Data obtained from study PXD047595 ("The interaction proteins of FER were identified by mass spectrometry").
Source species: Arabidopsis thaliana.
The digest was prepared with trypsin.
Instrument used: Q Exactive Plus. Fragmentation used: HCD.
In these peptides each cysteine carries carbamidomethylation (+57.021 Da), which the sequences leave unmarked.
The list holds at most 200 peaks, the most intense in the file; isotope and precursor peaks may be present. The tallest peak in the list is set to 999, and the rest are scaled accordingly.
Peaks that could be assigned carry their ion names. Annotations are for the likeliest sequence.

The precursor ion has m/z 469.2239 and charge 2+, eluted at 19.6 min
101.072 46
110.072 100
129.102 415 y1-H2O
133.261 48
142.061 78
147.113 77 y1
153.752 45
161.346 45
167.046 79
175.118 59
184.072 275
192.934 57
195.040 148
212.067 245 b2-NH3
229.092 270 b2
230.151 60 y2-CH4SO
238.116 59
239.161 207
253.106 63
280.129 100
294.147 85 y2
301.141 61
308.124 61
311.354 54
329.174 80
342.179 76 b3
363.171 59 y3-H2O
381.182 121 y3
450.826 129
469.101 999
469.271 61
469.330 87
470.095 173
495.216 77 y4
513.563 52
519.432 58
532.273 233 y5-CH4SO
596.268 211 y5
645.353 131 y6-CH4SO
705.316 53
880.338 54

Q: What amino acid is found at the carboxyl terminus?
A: K = lysine.

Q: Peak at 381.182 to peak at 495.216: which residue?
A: gap=114.034; residue=asparagine (N); residue mass=114.043

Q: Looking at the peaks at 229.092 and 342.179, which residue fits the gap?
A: The gap amounts to 113.087; the matching residue is leucine or isoleucine (L/I) at residue mass 113.084.

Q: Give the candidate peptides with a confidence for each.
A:
- NNLTNSM[Oxidation]K: 99%

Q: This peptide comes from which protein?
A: Dihydrolipoyl dehydrogenase 1, chloroplastic (LPD1, A8MS68), residues 181 to 188; number of other genes with the same peptide: 6.